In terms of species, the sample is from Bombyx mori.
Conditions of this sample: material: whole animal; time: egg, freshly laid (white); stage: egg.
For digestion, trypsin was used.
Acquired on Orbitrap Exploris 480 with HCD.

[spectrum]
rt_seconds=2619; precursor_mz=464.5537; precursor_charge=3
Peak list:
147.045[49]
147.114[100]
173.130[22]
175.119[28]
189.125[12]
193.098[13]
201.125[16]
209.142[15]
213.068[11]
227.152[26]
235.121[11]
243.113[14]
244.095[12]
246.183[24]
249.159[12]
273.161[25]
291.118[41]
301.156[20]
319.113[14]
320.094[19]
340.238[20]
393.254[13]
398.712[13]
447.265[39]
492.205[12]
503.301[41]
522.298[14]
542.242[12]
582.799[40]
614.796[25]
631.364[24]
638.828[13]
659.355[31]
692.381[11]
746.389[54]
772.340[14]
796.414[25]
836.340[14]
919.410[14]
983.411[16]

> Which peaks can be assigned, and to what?
147.11 = y1+ +K; 246.18 = y2+ +V; 393.25 = y3+ +F; 522.30 = y4+ +E; 659.36 = y5+ +H; 796.41 = y6+ +H; 398.71 = y6++; 614.80 = y10++; 582.80 = y10-CH4SO++; 193.10 = a2+; 320.09 = internal-GDM(ox)

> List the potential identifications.
YGDM(ox)LHHEFVK
Reliability: 99%

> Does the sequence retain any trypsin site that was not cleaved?
The peptide contains none.